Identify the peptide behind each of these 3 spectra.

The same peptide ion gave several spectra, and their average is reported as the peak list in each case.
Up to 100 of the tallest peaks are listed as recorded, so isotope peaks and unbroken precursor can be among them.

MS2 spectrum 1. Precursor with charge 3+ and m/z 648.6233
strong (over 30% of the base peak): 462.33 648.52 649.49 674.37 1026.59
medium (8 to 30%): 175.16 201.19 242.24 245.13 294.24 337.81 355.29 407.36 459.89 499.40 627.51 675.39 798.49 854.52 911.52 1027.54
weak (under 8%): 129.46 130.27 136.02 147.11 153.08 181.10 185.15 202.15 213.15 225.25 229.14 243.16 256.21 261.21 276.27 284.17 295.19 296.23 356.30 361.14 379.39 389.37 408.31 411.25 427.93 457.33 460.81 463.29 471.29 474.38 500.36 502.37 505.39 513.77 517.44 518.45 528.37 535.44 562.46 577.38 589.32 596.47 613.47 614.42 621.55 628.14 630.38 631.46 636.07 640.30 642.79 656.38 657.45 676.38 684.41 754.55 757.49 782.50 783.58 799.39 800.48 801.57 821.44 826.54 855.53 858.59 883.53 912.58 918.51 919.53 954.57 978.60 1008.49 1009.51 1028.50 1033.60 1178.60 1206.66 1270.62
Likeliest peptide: DLNRPWEDPM[Oxidation]PDTGER
Estimated confidence: high, 99%
Modified residues: oxidation on M10
Intensity explained: 47%
Ions assigned: y1 at 175.16, a2 at 201.19, b2 at 229.14, y6^2+ at 337.81, y8^2+ at 459.89, y4 at 462.33, y4 isotope at 463.29, b4 at 499.40, b4 isotope at 500.36, y9^2+ at 517.44, b9^2+ at 562.46, y5 at 577.38, b5 at 596.47, y6-H2O at 656.38, y6 at 674.37, y6 isotope at 675.39, b11^2+ at 684.41, b6 at 782.50, b6 isotope at 783.58, y13^2+ at 801.57, y7 at 821.44, y14^2+ at 858.59, b7 at 911.52, b7 isotope at 912.58, y8 at 918.51, y8 isotope at 919.53, b8-H2O at 1008.49, b8 at 1026.59, b8 isotope at 1027.54, y9 at 1033.60, b10 at 1270.62

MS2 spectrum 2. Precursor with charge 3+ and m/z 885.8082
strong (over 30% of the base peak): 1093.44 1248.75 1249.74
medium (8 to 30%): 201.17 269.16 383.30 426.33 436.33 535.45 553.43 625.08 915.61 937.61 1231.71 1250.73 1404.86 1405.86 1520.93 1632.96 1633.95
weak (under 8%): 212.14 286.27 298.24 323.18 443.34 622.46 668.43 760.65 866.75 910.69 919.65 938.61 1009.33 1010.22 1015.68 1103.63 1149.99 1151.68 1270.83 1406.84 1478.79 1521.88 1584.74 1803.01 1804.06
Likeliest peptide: DNGAIPATIAVLDGVPHVGLNNEQLK
Estimated confidence: fairly high, 90%
Modified residues: none
Intensity explained: 69%
Ions assigned: b2-H2O at 212.14, b3-H2O at 269.16, a5 at 443.34, b7-NH3 at 622.46, y11^2+ at 625.08, y14^2+ at 760.65, y16^2+ at 866.75, y8 at 915.61, y19^2+ at 1009.33, y21^2+ at 1093.44, y22^2+ at 1149.99, y10 at 1151.68, y11-NH3 at 1231.71, y11 at 1248.75, y11 isotope at 1249.74, y25^2+ at 1270.83, y13 at 1404.86, y13 isotope at 1405.86, y15 at 1632.96, y15 isotope at 1633.95, y17 at 1803.01, y17 isotope at 1804.06

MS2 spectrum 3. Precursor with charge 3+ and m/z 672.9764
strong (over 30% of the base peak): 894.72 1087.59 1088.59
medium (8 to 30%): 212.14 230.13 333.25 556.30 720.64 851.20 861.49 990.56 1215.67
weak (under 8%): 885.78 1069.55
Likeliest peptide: DNSNEEIKPEEAQEAWK
Estimated confidence: fairly high, 90%
Modified residues: none
Intensity explained: 97%
Ions assigned: b2-H2O at 212.14, b2 at 230.13, y2 at 333.25, y12-H2O^2+ at 720.64, y14^2+ at 851.20, y7 at 861.49, y15-H2O^2+ at 885.78, y15^2+ at 894.72, y8 at 990.56, y9-H2O at 1069.55, y9 at 1087.59, y9 isotope at 1088.59, y10 at 1215.67

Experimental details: The sample is from Zea mays. Ions fragmented via HCD. MS2 resolution: low (0.5 m/z tolerance).